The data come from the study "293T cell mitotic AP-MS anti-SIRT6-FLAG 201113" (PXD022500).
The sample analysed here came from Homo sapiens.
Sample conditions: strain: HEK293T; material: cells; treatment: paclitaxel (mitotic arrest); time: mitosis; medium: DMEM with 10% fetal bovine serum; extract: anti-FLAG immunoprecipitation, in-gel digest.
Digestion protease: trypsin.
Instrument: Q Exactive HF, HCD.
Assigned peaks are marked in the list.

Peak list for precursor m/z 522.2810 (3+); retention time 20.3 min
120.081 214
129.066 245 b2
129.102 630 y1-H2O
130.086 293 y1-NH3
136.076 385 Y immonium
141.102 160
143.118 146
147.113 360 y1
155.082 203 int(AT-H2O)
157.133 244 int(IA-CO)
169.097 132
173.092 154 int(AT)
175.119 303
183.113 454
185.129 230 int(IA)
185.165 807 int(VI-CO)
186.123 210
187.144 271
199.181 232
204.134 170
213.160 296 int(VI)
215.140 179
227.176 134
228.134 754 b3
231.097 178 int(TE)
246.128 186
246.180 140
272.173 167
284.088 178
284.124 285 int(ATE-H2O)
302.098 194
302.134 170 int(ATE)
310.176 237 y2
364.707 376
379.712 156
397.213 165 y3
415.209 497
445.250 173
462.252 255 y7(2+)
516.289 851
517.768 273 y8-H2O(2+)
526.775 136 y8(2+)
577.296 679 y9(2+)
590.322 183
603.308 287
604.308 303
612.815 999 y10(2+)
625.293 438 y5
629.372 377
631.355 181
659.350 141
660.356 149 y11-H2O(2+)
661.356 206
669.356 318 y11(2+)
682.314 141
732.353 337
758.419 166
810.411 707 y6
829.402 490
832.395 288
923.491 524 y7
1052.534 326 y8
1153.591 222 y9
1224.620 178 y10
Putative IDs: {"GAVIATELK(cam)NNSYK": "75%", "another sequence or form": "25%"}
Neutral mass: 1563.821 Da